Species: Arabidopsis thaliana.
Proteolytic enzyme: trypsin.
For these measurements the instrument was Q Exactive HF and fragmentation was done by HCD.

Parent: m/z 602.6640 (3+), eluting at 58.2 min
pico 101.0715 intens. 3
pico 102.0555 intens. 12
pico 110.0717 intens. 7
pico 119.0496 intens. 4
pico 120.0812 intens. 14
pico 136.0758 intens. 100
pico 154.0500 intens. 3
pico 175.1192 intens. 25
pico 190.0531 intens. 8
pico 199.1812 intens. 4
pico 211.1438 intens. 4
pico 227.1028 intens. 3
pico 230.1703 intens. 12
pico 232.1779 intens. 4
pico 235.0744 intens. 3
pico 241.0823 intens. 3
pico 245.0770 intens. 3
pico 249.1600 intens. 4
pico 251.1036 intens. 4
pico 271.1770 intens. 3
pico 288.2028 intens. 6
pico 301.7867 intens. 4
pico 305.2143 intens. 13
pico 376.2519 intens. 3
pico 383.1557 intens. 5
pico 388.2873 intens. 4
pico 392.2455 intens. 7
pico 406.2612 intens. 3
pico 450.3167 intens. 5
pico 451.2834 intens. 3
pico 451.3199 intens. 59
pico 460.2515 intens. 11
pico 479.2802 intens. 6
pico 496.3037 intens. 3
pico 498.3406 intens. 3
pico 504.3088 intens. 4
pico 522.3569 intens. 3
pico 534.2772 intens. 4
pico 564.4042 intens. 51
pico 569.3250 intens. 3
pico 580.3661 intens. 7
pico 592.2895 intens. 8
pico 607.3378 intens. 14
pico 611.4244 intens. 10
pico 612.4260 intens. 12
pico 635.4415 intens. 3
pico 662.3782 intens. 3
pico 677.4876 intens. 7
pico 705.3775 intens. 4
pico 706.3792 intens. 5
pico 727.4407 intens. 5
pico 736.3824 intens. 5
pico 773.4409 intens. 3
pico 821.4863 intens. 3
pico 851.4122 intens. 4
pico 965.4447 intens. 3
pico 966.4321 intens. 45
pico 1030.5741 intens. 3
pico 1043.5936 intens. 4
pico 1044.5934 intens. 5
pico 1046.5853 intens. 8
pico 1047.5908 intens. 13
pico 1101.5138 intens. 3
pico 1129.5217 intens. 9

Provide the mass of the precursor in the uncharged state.
Neutral mass = 3 × (m/z − 1.00728) = 1804.970 Da.

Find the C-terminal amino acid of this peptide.
Lysine (K).

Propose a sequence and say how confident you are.
(tmtpro)-SSQEDDYILK(tmtpro)
Est. probability: 99%

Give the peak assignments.
451.32: y1; 564.40: y2; 677.49: y3; 392.25: b1; 479.28: b2; 607.34: b3; 736.38: b4; 851.41: b5; 966.43: b6; 451.28: a2; 245.08: internal-ED; 101.07: imm(Q); 102.06: imm(E); 136.08: imm(Y); 305.21: intact tag

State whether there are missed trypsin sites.
Missed cleavages: none.

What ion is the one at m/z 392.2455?
The peak at m/z 392.2455 belongs to b1, i.e. the first residue (S), charge 1+.

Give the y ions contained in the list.
y1, y2 and y3.